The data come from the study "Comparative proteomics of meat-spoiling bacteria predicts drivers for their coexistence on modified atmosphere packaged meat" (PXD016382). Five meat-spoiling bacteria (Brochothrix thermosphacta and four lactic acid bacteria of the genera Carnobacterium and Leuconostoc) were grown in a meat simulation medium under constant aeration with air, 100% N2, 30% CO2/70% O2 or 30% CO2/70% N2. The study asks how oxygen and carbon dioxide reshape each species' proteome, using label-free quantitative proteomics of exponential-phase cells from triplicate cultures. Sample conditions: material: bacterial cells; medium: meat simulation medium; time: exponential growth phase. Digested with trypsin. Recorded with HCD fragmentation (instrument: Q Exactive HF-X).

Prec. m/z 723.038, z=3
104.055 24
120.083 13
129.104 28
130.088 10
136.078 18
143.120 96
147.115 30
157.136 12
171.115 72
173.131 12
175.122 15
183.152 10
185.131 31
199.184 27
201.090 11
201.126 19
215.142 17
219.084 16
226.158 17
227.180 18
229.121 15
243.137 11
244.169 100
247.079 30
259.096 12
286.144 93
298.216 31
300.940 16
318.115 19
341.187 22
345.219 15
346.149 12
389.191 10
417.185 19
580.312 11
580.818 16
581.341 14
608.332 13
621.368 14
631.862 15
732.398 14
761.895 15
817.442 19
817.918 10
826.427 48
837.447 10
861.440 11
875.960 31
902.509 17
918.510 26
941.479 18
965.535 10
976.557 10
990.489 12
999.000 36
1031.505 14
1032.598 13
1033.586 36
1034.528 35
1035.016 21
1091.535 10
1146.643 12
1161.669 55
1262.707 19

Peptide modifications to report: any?
No.

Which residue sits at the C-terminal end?
K (lysine).

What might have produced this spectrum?
VADMVEEMTPVKTDLYTPK
Reliability: confident

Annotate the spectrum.
244.169 (y2); 143.120 (a2); 286.144 (b3); 171.115 (b2); 1161.669 (y10); 826.427 (y14++); 999.000 (y17++); 1034.528 (y18++); 875.960 (y15++); 247.079 (int DM); 147.115 (y1); 129.104 (y1-H2O); 104.055 (immonium M); 417.185 (b4); 1262.707 (y11); 201.126 (int VE-CO); 318.115 (int ADM); 941.479 (y16++); 136.078 (immonium Y); 226.158 (y2-H2O); 219.084 (int DM-CO); 229.121 (int VE); 345.219 (y3); 631.862 (y11++); 761.895 (y13++); 581.341 (y10++); 621.368 (y5); 346.149 (int DMV); 990.489 (y17-NH3++); 259.096 (int EE); 965.535 (y8); 389.191 (a4); 817.918 (y14-NH3++); 130.088 (y1-NH3); 837.447 (y7)

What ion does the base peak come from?
m/z 244.169 represents y2, namely the last 2 residues (PK), charge 1+.

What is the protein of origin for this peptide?
DNA polymerase III PolC-type (polC, A0A7Z8G3P4, Carnobacterium divergens), residues 807 to 825.

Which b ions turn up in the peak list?
b2, b3 and b4.